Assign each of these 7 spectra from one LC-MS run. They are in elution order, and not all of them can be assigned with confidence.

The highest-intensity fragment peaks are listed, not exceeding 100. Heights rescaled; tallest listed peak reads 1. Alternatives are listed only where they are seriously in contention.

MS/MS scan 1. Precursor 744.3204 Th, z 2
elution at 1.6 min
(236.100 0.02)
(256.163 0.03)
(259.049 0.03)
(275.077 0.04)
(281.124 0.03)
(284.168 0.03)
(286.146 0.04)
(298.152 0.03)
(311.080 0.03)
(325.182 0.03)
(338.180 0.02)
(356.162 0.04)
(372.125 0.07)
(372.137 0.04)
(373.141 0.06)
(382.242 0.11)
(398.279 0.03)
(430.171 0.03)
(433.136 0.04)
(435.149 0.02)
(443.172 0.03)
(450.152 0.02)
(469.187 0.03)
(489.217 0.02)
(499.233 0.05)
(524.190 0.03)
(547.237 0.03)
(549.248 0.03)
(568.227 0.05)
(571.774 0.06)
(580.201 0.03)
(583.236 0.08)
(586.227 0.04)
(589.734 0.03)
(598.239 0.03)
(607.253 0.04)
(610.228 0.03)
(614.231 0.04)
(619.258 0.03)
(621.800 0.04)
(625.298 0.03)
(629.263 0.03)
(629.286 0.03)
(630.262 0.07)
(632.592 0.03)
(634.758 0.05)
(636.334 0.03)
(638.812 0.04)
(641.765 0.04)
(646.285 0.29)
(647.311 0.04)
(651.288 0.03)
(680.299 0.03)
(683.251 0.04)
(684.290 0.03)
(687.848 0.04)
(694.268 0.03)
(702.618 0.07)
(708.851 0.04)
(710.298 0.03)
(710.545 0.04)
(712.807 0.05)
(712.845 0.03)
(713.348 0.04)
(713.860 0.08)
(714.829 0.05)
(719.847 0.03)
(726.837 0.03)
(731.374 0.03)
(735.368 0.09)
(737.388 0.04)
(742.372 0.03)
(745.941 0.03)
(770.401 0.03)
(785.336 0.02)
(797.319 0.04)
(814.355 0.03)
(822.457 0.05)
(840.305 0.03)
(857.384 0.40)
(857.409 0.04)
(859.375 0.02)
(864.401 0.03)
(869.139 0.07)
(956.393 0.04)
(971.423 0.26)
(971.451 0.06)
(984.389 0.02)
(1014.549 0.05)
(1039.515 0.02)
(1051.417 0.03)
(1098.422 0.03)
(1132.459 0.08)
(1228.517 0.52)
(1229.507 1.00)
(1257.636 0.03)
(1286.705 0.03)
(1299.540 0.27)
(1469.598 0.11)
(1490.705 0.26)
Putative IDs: {"STAPC(cam)NPNPC(cam)QNK": 0.90}
Calculated mass: 1486.6293 Da; Measured neutral mass: 1486.626 Da
Fragment assignments:
ion	m/z
y4+	549.248
y5+	646.285
y7+	857.384
y8+	971.423
y10+	1228.517
y11+	1299.540
y5-NH3+	629.263
y11-NH3++	641.765
b7-H2O+	710.298
internal TAPC(cam)	430.171

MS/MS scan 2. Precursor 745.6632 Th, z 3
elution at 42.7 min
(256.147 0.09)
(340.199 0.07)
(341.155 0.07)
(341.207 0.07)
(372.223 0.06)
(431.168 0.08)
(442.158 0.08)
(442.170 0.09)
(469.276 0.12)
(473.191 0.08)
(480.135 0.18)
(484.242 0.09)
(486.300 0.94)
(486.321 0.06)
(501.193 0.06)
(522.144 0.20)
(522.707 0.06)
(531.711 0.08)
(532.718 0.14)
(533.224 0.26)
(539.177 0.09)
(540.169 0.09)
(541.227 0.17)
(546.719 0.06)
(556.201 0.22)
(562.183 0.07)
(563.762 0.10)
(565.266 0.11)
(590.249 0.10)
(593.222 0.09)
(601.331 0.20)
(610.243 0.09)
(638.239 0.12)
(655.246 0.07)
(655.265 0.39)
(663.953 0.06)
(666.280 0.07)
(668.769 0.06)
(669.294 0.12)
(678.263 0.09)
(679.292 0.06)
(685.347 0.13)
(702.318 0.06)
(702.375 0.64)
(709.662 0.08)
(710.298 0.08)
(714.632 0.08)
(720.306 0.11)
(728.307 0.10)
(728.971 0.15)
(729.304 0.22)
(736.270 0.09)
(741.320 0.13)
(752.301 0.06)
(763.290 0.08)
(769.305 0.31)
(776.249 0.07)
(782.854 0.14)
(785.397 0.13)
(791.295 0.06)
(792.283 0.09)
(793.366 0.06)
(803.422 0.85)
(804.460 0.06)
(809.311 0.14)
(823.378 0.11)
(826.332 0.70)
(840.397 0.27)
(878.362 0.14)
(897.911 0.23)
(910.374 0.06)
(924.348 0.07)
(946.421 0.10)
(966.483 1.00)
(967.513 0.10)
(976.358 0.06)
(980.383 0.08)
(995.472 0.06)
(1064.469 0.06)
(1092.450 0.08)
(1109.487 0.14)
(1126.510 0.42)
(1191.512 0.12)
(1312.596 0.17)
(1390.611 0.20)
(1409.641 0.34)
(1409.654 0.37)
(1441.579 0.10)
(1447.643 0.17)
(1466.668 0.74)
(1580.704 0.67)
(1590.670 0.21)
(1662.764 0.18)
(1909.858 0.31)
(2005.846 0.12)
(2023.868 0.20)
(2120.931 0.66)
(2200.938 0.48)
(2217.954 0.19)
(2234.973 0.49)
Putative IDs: {"NPDNDVNGPWC(cam)YTTDPNKK": 0.99}
Calculated mass: 2233.9698 Da; Measured neutral mass: 2233.968 Da
Fragment assignments:
ion	m/z
y4+	486.300
y5+	601.331
y6+	702.375
y7+	803.422
y8+	966.483
y9+	1126.510
y9++	563.762
y10+	1312.596
y11+	1409.654
y12+	1466.668
y13+	1580.704
y14++	840.397
y15++	897.911
y17+	2023.868
y18+	2120.931
b5+	556.201
b6+	655.265
b7+	769.305
b8+	826.332
y3-NH3+	372.223
y4-NH3+	469.276
y6-NH3+	685.347
y14-NH3+	1662.764
y16-NH3++	946.421
y17-H2O+	2005.846
b5-NH3+	539.177
b6-NH3+	638.239
b8-NH3+	809.311
b10-NH3+	1092.450
prec+	2234.973
internal PNK	340.199
internal PDND	442.158
internal GPWC(cam)	501.193
internal PDNDV	541.227

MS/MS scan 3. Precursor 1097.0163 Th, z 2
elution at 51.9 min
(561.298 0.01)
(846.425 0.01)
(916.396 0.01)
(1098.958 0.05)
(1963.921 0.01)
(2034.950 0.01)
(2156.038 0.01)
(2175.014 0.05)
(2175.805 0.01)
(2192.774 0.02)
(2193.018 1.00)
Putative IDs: {"GTAGLGGTDGETTTQGLDGLSER": 0.60}
Measured neutral mass: 2192.018 Da
Fragment assignments:
ion	m/z
y5+	561.298
y8+	846.425
y20+	1963.921
y21+	2034.950
b11+	916.396
prec+	2193.018

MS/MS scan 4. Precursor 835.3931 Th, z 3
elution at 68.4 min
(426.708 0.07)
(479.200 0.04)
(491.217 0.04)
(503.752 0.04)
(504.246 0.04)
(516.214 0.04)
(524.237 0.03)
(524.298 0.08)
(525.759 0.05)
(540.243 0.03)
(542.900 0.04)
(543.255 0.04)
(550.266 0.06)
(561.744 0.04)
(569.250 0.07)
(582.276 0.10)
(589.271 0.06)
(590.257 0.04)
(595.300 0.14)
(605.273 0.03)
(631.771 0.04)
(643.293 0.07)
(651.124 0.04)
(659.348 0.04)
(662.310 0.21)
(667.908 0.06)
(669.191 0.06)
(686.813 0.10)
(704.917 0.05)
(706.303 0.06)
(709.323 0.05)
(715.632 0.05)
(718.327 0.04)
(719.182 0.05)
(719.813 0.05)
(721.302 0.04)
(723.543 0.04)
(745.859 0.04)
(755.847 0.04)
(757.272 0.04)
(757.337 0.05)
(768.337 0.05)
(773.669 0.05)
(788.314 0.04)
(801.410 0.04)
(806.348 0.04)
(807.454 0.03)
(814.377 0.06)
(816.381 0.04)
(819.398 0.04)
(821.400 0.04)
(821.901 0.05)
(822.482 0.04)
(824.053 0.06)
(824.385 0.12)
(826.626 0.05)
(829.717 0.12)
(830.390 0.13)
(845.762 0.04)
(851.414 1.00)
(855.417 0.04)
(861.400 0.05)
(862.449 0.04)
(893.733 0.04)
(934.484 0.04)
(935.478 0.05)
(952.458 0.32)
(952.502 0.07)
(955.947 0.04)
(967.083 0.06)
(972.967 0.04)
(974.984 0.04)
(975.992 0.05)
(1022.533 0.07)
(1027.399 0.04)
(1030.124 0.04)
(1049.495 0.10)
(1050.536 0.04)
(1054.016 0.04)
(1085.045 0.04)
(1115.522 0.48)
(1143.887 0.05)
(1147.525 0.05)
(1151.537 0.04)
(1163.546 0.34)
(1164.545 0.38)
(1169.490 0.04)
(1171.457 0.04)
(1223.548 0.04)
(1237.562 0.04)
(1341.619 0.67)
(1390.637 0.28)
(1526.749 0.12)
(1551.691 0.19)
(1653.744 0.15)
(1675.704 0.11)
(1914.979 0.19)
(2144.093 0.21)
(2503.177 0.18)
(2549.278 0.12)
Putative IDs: {"GTWIHPEIDNPEYTPDDTIYK": 0.90}
Calculated mass: 2503.1543 Da; Measured neutral mass: 2503.157 Da
Fragment assignments:
ion	m/z
y4+	524.298
y7+	851.414
y8+	952.458
y9+	1115.522
y11+	1341.619
y20+++	816.381
b5+	595.300
b7+	821.400
b8+	934.484
b9+	1049.495
b10+	1163.546
b10++	582.276
b14+	1653.744
y11-H2O++	662.310
y12-NH3++	719.813
y19-H2O++	1164.545
b12-NH3++	686.813
b13-NH3++	768.337
prec-NH3+++	829.717
internal PEYT	491.217

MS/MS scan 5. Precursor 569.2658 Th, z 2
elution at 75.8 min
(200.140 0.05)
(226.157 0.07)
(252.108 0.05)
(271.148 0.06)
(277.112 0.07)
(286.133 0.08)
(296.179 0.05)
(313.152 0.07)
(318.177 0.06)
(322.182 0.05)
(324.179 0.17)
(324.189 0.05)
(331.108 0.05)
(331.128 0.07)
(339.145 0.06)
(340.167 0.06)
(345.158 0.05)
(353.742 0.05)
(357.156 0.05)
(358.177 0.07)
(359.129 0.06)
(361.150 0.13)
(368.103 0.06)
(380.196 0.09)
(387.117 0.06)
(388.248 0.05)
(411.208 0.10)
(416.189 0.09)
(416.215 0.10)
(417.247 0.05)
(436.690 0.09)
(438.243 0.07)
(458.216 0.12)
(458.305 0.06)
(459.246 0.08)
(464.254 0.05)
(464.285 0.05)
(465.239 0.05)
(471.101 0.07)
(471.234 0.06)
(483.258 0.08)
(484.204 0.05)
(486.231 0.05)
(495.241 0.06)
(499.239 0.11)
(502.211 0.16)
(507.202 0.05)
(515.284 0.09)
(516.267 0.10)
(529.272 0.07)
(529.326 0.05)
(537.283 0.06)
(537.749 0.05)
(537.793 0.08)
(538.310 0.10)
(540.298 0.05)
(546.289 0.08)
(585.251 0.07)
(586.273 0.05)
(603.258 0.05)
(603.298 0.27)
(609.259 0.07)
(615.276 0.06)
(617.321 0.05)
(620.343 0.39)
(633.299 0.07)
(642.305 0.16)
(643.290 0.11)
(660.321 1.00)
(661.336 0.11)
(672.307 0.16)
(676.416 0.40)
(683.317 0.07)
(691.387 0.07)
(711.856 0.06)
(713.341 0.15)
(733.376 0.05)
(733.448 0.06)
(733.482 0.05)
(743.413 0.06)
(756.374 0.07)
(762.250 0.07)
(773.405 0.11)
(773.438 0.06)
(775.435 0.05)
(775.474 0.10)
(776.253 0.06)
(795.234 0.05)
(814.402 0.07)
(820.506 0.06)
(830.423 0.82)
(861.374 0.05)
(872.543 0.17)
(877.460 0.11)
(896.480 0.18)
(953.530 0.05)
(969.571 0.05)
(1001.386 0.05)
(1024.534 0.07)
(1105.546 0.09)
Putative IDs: {"C(cam)LGFGSGHFR": 0.95}
Calculated mass: 1136.5185 Da; Measured neutral mass: 1136.517 Da
Fragment assignments:
ion	m/z
y3+	459.246
y4+	516.267
y5+	603.298
y6+	660.321
y4-NH3+	499.239
y5-NH3+	586.273
y6-H2O+	642.305
y6-NH3+	643.290

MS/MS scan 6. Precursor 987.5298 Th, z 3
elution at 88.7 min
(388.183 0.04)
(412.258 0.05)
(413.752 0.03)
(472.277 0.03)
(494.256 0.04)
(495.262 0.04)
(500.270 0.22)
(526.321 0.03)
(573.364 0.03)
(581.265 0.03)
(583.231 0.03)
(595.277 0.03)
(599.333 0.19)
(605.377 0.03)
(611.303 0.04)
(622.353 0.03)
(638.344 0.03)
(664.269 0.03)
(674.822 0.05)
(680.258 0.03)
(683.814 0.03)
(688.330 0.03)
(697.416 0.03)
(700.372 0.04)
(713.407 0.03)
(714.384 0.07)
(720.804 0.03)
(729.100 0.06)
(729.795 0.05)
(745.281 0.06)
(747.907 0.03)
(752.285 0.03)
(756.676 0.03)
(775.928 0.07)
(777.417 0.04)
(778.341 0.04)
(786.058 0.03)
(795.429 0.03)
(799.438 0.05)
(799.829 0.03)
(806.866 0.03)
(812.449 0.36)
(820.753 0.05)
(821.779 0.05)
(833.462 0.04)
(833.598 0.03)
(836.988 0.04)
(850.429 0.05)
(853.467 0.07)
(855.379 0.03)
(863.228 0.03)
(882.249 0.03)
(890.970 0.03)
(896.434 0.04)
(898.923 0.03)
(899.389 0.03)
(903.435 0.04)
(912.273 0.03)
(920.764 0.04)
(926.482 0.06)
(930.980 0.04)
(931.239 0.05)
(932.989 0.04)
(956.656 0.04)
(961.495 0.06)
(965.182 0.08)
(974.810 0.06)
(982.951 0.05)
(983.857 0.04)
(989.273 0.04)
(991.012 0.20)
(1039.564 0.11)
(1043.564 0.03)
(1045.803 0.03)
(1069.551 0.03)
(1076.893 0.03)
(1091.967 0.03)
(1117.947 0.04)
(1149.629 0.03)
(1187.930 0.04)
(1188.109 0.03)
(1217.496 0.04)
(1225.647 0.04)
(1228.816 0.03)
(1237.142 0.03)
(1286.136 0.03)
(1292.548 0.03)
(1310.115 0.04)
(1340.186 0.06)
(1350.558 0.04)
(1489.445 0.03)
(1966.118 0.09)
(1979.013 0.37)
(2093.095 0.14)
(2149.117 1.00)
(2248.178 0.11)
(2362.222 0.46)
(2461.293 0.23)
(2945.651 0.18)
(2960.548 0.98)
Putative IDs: {"AITDVVNVGIGGSDLGPLM(ox)VTEALKPYSK": 0.90}
Calculated mass: 2959.5576 Da; Measured neutral mass: 2959.568 Da
Fragment assignments:
ion	m/z
y4+	494.256
y5+	622.353
y17++	932.989
y18++	961.495
y19+	1979.013
y21+	2149.117
y22+	2248.178
y23+	2362.222
y24+	2461.293
b5+	500.270
b6+	599.333
b8+	812.449
b11+	1039.564
b8-NH3+	795.429
b25-NH3++	1225.647
a5+	472.277
prec+	2960.548

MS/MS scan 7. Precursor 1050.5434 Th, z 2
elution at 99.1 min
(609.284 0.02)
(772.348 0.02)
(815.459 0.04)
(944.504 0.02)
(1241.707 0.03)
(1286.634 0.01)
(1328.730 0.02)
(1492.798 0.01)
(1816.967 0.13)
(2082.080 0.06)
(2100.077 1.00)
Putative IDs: {"DPAPDLYSLELAGLEEIVR": 0.90}
Calculated mass: 2099.0787 Da; Measured neutral mass: 2099.072 Da
Fragment assignments:
ion	m/z
y7+	815.459
y11+	1241.707
y12+	1328.730
y16+	1816.967
y17++	944.504
b6+	609.284
b7+	772.348
prec+	2100.077

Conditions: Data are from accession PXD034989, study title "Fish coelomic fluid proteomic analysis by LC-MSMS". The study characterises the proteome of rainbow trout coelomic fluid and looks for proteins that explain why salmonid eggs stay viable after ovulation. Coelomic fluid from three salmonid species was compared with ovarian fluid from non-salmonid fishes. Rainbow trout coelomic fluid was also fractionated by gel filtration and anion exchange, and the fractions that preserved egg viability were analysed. enzyme=trypsin. Instrument for these spectra: timsTOF Pro.